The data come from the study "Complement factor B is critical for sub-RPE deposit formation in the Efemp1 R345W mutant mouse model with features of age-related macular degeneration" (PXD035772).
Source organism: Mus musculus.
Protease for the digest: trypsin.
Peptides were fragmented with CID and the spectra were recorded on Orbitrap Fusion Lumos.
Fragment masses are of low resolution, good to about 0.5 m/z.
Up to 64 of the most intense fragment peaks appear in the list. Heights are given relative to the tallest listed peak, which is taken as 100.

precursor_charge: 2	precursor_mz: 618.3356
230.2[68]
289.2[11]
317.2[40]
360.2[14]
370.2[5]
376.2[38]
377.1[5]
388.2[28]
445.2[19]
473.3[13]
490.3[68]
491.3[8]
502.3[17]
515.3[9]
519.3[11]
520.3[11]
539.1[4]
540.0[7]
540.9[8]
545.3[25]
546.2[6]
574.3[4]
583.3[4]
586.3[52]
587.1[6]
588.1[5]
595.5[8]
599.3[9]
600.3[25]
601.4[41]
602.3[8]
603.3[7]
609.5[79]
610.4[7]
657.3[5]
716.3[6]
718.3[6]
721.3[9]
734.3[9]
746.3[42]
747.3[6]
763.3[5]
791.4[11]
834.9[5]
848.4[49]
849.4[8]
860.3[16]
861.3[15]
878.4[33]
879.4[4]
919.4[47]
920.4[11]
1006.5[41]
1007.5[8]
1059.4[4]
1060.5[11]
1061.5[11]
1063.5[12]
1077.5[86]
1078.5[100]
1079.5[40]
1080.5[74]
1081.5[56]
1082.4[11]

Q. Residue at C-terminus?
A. It is lysine (K).

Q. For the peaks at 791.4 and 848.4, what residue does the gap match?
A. The gap amounts to 57.0; the matching residue is glycine (G) at residue mass 57.0.

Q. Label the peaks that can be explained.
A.
376.2 y1
490.3 y2
734.3 y4
791.4 y5
848.4 y6
919.4 y7
317.2 b1
388.2 b2
445.2 b3
502.3 b4
746.3 b6
860.3 b7
473.3 y2-NH3
601.4 y3-H2O
716.3 y4-H2O
370.2 b2-H2O
599.3 b5-H2O
289.2 a1
360.2 a2
718.3 a6
609.5 parent-H2O^2
377.1 y1 isotope
491.3 y2 isotope
747.3 b6 isotope
849.4 y6 isotope
920.4 y7 isotope

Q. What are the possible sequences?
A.
* (tmt)-SAGGDENK(tmt): 0.98

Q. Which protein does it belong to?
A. Signal recognition particle subunit SRP68 (Srp68, Q8BMA6), residues 31 to 38.